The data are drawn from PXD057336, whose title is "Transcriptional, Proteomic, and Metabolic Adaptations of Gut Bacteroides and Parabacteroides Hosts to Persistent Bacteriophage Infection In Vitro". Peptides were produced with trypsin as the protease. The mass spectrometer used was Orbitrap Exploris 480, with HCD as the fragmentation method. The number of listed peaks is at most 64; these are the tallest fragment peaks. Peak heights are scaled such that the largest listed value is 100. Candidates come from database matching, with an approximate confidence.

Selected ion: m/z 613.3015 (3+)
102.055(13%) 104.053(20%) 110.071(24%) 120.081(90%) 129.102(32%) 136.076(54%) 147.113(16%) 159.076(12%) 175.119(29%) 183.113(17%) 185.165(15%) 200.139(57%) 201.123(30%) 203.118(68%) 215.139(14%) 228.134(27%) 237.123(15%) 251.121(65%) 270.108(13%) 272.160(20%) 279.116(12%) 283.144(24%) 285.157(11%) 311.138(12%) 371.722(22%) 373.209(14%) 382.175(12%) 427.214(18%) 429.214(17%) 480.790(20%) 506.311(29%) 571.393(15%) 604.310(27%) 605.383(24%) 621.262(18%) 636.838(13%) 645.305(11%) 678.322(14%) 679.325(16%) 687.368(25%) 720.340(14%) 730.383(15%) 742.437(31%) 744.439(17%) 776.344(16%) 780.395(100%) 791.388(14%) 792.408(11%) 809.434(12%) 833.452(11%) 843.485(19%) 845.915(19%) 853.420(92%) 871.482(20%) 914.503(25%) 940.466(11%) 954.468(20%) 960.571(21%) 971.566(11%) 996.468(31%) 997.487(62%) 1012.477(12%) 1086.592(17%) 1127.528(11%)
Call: FMGETWDQVQKEIAR (prob. 0.99)
Mass error: -0.1 ppm
Matched intensity: 27%
Bonds covered: 8 of 14
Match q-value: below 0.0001
Organism: Bacteroides intestinalis
Order not shown by the fragments: G3-E4, Q8-V9, Q10-A14
Fragment ions: y13++ 780.395, immonium F 120.081, a2 251.121, y1 175.119, y11++ 687.368, immonium M 104.053, y14++ 845.915, y9 1086.592, y6 744.439, y10++ 636.838, immonium E 102.055, b2 279.116, y8 971.566
Probably co-isolated: TGLTPVDYFGR, charge 2, m/z 613.32; its peaks: b2 159.076, b3 272.160, b4 373.209, y7 853.420, y8 954.468